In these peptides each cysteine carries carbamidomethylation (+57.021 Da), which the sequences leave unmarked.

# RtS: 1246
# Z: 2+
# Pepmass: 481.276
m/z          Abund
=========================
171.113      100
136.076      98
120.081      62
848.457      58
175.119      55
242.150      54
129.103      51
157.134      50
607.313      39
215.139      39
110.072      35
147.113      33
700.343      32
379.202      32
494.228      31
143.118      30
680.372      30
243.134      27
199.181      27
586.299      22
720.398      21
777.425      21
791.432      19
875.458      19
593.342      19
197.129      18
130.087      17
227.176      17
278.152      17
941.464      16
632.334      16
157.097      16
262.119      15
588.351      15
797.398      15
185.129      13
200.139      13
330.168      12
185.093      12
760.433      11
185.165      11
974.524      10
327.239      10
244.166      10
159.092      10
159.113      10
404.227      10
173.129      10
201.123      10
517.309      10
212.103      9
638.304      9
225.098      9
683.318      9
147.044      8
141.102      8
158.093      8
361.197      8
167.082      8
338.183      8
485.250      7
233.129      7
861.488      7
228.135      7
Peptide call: LGALIDTMK
Estimated probability: 90%
Cleavages seen: 8 of 8
Precursor neutral mass: 960.537 Da
Residues the ladder does not order: none
What each peak is:
147.11  y1
278.15  y2
379.20  y3
494.23  y4
607.31  y5
720.40  y6
791.43  y7
848.46  y8
171.11  b2
242.15  b3
129.10  y1-H2O
130.09  y1-NH3
143.12  a2
330.17  int. IDT
Likely interfering peptide: IELLVDKTENLR, charge 3, m/z 481.61; its peaks: y1 175.12, b2 243.13, y5 632.33, y6 760.43, y7 875.46, y8 974.52

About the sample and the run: The peptides come from proteins digested with trypsin. MS/MS acquired on Q Exactive.